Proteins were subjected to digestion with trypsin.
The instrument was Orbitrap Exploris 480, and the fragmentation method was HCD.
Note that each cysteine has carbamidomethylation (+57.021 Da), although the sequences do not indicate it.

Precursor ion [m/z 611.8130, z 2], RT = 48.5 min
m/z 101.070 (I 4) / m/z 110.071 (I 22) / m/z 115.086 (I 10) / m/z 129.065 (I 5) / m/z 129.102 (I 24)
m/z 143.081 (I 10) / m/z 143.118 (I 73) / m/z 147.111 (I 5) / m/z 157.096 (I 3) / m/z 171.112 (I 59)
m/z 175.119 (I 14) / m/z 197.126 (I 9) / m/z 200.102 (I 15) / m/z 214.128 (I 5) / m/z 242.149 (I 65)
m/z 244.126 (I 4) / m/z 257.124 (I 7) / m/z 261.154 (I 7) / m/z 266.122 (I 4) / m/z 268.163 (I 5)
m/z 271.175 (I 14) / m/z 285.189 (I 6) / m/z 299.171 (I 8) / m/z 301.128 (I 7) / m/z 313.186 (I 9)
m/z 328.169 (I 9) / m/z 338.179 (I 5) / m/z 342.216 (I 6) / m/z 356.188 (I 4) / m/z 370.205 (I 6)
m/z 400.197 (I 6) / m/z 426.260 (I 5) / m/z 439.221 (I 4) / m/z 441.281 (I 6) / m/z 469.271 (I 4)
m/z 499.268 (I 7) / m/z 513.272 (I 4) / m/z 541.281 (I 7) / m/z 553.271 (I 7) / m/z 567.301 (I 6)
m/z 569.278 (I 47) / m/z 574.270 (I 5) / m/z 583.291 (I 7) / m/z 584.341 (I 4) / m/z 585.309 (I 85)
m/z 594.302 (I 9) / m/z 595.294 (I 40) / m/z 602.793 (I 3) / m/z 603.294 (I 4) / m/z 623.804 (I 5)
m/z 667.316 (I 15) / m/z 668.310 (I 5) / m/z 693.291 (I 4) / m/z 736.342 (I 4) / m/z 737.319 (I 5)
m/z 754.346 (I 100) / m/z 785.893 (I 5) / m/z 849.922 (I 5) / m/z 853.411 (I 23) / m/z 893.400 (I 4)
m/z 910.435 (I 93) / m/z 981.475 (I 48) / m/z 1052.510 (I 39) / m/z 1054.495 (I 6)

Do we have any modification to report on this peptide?
No reportable modification.

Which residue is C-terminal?
Arginine, i.e. R.

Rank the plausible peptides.
GIAAGVSNNTYR - confident, 99%

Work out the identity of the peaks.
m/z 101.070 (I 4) [internal AG-CO] / m/z 110.071 (I 22) [?] / m/z 115.086 (I 10) [internal AA-CO] / m/z 129.065 (I 5) [internal AG] / m/z 129.102 (I 24) [internal GV-CO]
m/z 143.081 (I 10) [internal AA] / m/z 143.118 (I 73) [a2] / m/z 147.111 (I 5) [?] / m/z 157.096 (I 3) [internal GV] / m/z 171.112 (I 59) [b2]
m/z 175.119 (I 14) [y1] / m/z 197.126 (I 9) [?] / m/z 200.102 (I 15) [internal AAG] / m/z 214.128 (I 5) [?] / m/z 242.149 (I 65) [b3]
m/z 244.126 (I 4) [internal GVS] / m/z 257.124 (I 7) [?] / m/z 261.154 (I 7) [?] / m/z 266.122 (I 4) [?] / m/z 268.163 (I 5) [?]
m/z 271.175 (I 14) [?] / m/z 285.189 (I 6) [a4] / m/z 299.171 (I 8) [internal AAGV] / m/z 301.128 (I 7) [?] / m/z 313.186 (I 9) [b4]
m/z 328.169 (I 9) [?] / m/z 338.179 (I 5) [y2] / m/z 342.216 (I 6) [?] / m/z 356.188 (I 4) [?] / m/z 370.205 (I 6) [b5]
m/z 400.197 (I 6) [?] / m/z 426.260 (I 5) [?] / m/z 439.221 (I 4) [?] / m/z 441.281 (I 6) [a6] / m/z 469.271 (I 4) [b6]
m/z 499.268 (I 7) [?] / m/z 513.272 (I 4) [?] / m/z 541.281 (I 7) [?] / m/z 553.271 (I 7) [y4] / m/z 567.301 (I 6) [?]
m/z 569.278 (I 47) [?] / m/z 574.270 (I 5) [?] / m/z 583.291 (I 7) [?] / m/z 584.341 (I 4) [?] / m/z 585.309 (I 85) [?]
m/z 594.302 (I 9) [?] / m/z 595.294 (I 40) [?] / m/z 602.793 (I 3) [?] / m/z 603.294 (I 4) [precursor-NH3²⁺] / m/z 623.804 (I 5) [?]
m/z 667.316 (I 15) [y5] / m/z 668.310 (I 5) [?] / m/z 693.291 (I 4) [?] / m/z 736.342 (I 4) [y6-H2O] / m/z 737.319 (I 5) [y6-NH3]
m/z 754.346 (I 100) [y6] / m/z 785.893 (I 5) [?] / m/z 849.922 (I 5) [?] / m/z 853.411 (I 23) [y7] / m/z 893.400 (I 4) [y8-NH3]
m/z 910.435 (I 93) [y8] / m/z 981.475 (I 48) [y9] / m/z 1052.510 (I 39) [y10] / m/z 1054.495 (I 6) [?]

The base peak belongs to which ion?
Assignment for m/z 754.346: y6, i.e. the last 6 residues (SNNTYR), charge 1+.

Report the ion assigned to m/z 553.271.
m/z 553.271 corresponds to y4, i.e. the last 4 residues (NTYR), charge 1+.

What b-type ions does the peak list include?
b2, b3, b4, b5 and b6.

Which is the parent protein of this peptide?
Iron-sulfur cluster formation subunit protein (sufB, Q1MG53, Rhizobium johnstonii), residues 370 to 381 (shared; other genes: 7).